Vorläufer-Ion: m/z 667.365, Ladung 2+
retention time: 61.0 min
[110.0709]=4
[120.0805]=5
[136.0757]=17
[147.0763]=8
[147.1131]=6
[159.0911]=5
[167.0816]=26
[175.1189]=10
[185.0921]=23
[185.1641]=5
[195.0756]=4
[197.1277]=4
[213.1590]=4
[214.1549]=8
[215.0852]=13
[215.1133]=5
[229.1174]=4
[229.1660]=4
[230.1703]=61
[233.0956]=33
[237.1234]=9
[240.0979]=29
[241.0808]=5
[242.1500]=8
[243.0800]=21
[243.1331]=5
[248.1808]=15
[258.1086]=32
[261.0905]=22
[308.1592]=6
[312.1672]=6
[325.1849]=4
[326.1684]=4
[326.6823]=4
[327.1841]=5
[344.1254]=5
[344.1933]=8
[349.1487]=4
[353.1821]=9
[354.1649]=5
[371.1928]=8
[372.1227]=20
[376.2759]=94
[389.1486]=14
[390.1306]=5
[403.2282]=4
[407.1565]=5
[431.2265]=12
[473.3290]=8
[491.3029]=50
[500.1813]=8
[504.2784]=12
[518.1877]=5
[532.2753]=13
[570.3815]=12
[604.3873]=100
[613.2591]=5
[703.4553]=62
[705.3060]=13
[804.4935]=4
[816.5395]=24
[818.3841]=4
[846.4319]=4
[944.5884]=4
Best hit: EMEQLVLDK[TMT6plex] (99%)
Molecular formula: C55[13C]4H101N12[15N]O19S
Calculated monoisotopic mass: 1332.7162 Da
Intensity explained: 67%
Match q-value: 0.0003
Protein match: Synapse-associated protein 1 (SYAP1, Q96A49)
Protein's organism: Homo sapiens
Order not shown by the fragments: E1-M2
Fragment ions:
  604.3873 y3
  376.2759 y1
  703.4553 y4
  230.1703 tag ion
  491.3029 y2
  233.0956 a2
  258.1086 internal EQ
  240.0979 internal EQ-H2O
  816.5395 y5
  261.0905 b2
  243.0800 b2-H2O
  372.1227 b3-H2O
  389.1486 internal MEQ
  353.1821 internal EQL-H2O
  371.1928 internal EQL
  500.1813 b4-H2O
  214.1549 internal QL-CO
  242.1500 internal QL
  390.1306 b3
  185.1641 internal LV-CO
  518.1877 b4
  613.2591 b5-H2O
  213.1590 internal LV
  229.1174 internal LD

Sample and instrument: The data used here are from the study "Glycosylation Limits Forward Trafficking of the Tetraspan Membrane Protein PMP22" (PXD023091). Sample organism: Homo sapiens. The sample: strain: HEK293; material: cell lysate; treatment: anti-myc co-immunoprecipitation (PMP22 bait); extract: anti-myc immunoprecipitate; method: TMT 6-plex, MudPIT LC-MS/MS. Proteolysis: trypsin. Fragmented using HCD.